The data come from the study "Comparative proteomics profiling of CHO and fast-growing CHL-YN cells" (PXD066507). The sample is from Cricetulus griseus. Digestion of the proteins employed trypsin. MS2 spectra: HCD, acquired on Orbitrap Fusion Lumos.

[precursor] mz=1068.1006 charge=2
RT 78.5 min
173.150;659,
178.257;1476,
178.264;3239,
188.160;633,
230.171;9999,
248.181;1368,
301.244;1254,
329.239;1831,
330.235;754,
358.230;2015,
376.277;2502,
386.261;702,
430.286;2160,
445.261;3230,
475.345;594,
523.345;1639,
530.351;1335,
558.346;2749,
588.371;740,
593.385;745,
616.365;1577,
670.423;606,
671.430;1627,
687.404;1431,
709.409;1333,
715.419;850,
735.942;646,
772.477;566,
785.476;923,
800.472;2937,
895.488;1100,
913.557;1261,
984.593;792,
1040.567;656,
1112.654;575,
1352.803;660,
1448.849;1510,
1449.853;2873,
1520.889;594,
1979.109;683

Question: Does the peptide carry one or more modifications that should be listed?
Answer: Yes, this peptide has a TMT 6/10/11-plex tag on the N-terminus and a TMT 6/10/11-plex tag on K14.

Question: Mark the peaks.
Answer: 376.277 (y1 +K(tmt)), 523.345 (y2 +F), 709.409 (y4 +GE), 895.488 (y5 +W), 358.230 (b1 +(tmt)-Q), 445.261 (b2 +S), 558.346 (b3 +I), 671.430 (b4 +I), 800.472 (b5 +E), 913.557 (b6 +L), 984.593 (b7 +A), 1112.654 (b8 +Q), 330.235 (a1), 530.351 (a3), 772.477 (a5), 230.171 (intact tag)

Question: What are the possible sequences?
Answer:
1) (tmt)-QSIIELAQQWGEFK(tmt) (99%)

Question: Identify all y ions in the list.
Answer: y1, y2, y4 and y5.